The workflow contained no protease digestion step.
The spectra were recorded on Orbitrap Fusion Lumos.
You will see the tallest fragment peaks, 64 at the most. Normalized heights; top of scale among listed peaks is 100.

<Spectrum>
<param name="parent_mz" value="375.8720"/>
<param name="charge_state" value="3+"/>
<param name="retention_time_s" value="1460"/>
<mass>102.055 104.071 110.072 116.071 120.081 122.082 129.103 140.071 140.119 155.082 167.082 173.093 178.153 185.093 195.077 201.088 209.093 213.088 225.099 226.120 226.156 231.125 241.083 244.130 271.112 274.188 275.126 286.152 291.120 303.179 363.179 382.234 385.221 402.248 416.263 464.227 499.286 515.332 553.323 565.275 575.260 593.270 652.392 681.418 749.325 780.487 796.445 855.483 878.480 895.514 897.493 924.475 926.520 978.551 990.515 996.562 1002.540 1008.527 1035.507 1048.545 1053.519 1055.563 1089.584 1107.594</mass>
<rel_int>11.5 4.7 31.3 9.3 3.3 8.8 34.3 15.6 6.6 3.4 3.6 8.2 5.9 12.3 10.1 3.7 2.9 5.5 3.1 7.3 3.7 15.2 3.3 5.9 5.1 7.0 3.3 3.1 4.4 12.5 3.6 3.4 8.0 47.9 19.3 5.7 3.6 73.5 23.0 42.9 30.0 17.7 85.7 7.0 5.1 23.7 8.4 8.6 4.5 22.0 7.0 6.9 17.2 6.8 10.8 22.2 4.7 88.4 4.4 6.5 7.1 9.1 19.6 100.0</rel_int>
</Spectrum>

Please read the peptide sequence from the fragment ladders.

The precursor has m/z 375.8720 and charge 3+, which gives a neutral mass of 1124.594 Da.

y-ion series, C-terminus onward, starting at 19.018 (water plus a proton):
y2 274.188: +255.170 = tentatively R + V, order unknown
y3 402.248: +128.060 = Q
y4 515.332: +113.084 = L/I
y5 652.392: +137.060 = H
y6 780.487: +128.095 = K
y7 895.514: +115.027 = D
y8 996.562: +101.048 = T
Gap between the last y ion and the whole peptide (MH+): 129.04 = E

Partial sequence: ETDKHLQ[255.170]. L = Leu or Ile.

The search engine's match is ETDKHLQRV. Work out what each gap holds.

RV accounts for the 255.170 gap (calc. 255.170).
Total: 1124.594 Da calculated, 1124.594 Da from the precursor.

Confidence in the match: 99%
Fragment assignments:
* 274.188 = y2
* 402.248 = y3
* 515.332 = y4
* 652.392 = y5
* 780.487 = y6
* 895.514 = y7
* 996.562 = y8
* 1008.527 = b8
* 385.221 = y3-NH3
* 382.234 = y6-NH3 2+
* 878.480 = y7-NH3
* 978.551 = y8-H2O
* 213.088 = b2-H2O
* 593.270 = b5-H2O
* 990.515 = b8-H2O
* 102.055 = a1
* 244.130 = internal-DK
* 110.072 = imm. H